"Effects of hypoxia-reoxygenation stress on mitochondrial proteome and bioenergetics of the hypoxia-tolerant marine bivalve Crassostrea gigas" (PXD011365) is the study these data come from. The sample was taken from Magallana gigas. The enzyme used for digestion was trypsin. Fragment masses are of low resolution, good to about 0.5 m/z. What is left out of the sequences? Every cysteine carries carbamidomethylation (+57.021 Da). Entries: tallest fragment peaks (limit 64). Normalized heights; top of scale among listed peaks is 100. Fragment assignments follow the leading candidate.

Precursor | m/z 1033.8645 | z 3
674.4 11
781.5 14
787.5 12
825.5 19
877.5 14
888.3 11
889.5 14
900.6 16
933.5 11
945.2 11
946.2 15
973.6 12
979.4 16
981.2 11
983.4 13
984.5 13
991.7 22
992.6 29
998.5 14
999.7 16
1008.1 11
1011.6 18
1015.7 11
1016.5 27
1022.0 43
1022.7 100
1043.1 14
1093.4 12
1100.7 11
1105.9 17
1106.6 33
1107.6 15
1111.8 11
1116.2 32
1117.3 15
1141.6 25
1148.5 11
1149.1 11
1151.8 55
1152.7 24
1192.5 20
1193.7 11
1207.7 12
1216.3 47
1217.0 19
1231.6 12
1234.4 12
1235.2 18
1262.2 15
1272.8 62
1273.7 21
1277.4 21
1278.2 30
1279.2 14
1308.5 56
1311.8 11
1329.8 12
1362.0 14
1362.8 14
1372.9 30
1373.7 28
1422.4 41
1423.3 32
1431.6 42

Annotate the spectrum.
674.4 y6+, 787.5 y7+, 900.6 y8+, 1192.5 y10+, 825.5 y14++, 1116.2 y19++, 1151.8 y20++, 1216.3 y21++, 1272.8 y22++, 1308.5 y23++, 1372.9 y24++, 1422.4 y25++, 1016.5 b9+, 1011.6 y9-H2O+, 998.5 b9-H2O+, 1193.7 y10+ isotope

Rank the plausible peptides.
{"QKVEALEAFTGFETNNKYEILNSLGQR": 0.99}

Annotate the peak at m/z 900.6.
m/z 900.6, ion y8+, the last 8 residues (ILNSLGQR), charge 1+.

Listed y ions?
y6, y7, y8, y10, y14, y19, y20, y21, y22, y23, y24 and y25.

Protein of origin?
Myosin motor domain-containing protein (A0A8W8J2Y8), residues 1316 to 1342 (other genes whose proteins hold it: 8).

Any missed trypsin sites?
2 left uncut: after K2 and K17.